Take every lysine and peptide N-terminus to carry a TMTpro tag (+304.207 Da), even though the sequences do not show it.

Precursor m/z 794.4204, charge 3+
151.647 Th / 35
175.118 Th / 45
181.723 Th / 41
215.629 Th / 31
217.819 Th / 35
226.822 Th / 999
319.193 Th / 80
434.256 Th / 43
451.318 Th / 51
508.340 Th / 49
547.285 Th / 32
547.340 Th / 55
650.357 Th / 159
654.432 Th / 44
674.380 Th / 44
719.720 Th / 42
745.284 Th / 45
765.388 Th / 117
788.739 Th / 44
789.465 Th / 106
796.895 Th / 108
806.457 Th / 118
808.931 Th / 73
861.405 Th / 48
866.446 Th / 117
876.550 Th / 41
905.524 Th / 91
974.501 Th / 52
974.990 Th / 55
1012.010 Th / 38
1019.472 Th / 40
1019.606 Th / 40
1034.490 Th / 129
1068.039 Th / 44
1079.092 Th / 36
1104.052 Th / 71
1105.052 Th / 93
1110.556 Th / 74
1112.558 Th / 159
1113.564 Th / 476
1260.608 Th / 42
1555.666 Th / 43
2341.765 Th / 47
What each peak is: y1 at 175.118, y5 at 650.357, y6 at 765.388, y9 at 1034.490, y14^2 at 796.895, y15^2 at 861.405, y17^2 at 974.501, b1 at 434.256, b2 at 547.340, b4 at 789.465, b9^2 at 674.380, b12^2 at 808.931, b13^2 at 866.446, b15^2 at 1012.010, b17^2 at 1104.052, y11-NH3 at 1260.608, parent-NH3^3 at 788.739
Call: ELIEMLASRPGDDYQLAR
Conf.: 99%
Elemental formula: C97[13C]7H170N26[15N]2O33S; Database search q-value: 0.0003; Residues whose order the peaks leave open: M5-R9, P10-D12, Y14-Q15, L16-A17

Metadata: The peptides come from proteins digested with trypsin. For these measurements the instrument was Orbitrap Fusion Lumos.